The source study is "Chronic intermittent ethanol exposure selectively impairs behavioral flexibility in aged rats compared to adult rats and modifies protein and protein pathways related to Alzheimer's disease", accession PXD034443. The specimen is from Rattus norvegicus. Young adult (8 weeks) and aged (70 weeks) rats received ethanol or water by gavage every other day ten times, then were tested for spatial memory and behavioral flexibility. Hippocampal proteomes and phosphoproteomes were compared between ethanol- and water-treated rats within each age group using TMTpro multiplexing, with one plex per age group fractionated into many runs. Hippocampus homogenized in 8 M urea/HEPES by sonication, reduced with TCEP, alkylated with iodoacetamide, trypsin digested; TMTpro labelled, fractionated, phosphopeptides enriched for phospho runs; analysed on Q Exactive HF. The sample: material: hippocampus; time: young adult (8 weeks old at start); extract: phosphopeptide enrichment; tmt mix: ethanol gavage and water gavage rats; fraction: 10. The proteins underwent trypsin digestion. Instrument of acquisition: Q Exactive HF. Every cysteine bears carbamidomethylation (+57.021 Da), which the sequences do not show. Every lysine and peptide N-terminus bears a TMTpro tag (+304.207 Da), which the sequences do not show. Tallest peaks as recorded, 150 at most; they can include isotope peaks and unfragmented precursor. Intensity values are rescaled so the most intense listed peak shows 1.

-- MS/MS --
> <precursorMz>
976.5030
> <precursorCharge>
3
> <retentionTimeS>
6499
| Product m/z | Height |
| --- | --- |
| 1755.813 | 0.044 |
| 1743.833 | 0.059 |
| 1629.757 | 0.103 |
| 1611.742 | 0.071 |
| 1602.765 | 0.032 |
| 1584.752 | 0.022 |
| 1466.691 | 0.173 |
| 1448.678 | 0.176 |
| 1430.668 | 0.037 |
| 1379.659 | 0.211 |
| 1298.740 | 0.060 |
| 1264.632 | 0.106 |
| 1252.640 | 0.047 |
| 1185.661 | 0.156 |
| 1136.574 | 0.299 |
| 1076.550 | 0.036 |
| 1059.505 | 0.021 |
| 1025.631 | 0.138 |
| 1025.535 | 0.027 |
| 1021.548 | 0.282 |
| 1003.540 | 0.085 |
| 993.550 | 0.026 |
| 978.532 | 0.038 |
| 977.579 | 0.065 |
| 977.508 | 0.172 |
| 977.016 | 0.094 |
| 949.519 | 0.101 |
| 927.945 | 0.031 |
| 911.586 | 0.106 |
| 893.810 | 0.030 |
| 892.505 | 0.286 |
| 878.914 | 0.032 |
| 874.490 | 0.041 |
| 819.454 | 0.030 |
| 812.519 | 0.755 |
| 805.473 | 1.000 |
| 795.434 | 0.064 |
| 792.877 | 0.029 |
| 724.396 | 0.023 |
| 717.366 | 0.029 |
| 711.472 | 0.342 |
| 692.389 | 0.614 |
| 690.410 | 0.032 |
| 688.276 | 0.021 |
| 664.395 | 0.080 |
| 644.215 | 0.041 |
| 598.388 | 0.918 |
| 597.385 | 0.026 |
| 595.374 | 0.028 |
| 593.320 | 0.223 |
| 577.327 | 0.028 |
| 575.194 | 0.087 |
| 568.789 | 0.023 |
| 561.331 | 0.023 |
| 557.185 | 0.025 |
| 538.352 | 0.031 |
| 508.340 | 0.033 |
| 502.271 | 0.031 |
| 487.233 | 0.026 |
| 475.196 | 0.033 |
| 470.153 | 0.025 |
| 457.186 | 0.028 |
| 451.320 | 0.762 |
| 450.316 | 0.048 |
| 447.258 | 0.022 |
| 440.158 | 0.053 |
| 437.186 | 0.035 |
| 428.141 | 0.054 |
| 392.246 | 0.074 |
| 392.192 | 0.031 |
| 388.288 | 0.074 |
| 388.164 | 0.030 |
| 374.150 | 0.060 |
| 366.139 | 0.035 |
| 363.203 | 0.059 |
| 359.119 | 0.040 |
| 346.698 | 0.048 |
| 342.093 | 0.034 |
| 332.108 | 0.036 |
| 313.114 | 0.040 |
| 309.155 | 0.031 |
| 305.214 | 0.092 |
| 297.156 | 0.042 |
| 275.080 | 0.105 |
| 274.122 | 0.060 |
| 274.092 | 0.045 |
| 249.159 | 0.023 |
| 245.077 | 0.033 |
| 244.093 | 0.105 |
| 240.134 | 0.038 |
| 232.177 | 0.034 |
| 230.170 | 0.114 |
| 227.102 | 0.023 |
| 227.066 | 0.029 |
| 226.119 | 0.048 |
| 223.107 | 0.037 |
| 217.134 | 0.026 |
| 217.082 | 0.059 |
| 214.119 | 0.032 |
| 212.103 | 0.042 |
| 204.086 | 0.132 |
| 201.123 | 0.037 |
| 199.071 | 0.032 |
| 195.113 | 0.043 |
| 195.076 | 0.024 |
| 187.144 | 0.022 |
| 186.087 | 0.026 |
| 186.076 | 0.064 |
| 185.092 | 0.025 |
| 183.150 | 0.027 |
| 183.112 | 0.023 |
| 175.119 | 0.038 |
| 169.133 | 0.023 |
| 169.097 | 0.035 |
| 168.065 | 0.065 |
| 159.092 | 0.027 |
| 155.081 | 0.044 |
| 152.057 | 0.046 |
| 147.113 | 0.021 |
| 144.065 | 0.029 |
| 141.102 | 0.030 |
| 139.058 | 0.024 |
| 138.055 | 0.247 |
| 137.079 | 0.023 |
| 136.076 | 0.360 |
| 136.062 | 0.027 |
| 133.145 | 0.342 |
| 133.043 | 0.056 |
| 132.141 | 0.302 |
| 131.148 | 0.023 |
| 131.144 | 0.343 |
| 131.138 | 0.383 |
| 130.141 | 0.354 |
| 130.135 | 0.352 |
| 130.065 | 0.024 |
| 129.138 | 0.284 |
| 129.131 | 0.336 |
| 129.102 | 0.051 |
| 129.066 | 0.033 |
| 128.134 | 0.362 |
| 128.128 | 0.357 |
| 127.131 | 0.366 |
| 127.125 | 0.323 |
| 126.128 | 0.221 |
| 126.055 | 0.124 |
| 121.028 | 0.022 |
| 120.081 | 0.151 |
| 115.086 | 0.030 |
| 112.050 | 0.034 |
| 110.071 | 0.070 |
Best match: SSNVLSEDQDSYLCNVTLFK (prob. 0.99)
Theoretical neutral mass: 2926.4879 Da
Intensity explained: 77%
Bond coverage: 18 of 19
Neutral mass: 2926.487 Da
Order not fixed by the main ion series: S2-N3
What each peak is: 805.473 -> b5, 598.388 -> y2, 451.320 -> y1, 812.519 -> y4, 692.389 -> b4, 131.138 -> reporter, 127.131 -> reporter, 128.134 -> reporter, 136.076 -> immonium Y, 128.128 -> reporter, 130.141 -> reporter, 130.135 -> reporter, 131.144 -> reporter, 133.145 -> reporter, 711.472 -> y3, 129.131 -> reporter, 127.125 -> reporter, 132.141 -> reporter, 1136.574 -> b8, 892.505 -> b6, 129.138 -> reporter, 1021.548 -> b7, 593.320 -> b3, 126.128 -> reporter, 1379.659 -> b10, 1448.678 -> b11-H2O, 1466.691 -> b11, 1185.661 -> y7, 120.081 -> immonium F, 1025.631 -> y6, 911.586 -> y5, 1264.632 -> b9, 244.093 -> internal-DQ, 275.080 -> internal-CN, 1629.757 -> b12, 305.214 -> cleaved tag, 1003.540 -> b7-H2O, 664.395 -> a4, 392.246 -> b1, 1611.742 -> b12-H2O, 274.122 -> internal-LC, 374.150 -> internal-CNV, 1298.740 -> y8, 217.082 -> internal-SE, 133.043 -> immonium C(cam), 874.490 -> b6-H2O, 359.119 -> internal-DQD, 201.123 -> internal-LS, 332.108 -> internal-SED, 437.186 -> internal-YLC, 475.196 -> internal-CNVT, 245.077 -> internal-ED, 214.119 -> internal-NV, 199.071 -> internal-SE-H2O, 388.164 -> internal-LCN, 227.066 -> internal-ED-H2O, 993.550 -> a7, 487.233 -> internal-LCNV, 137.079 -> immonium Y isotope, 183.112 -> internal-LS-H2O, 131.148 -> reporter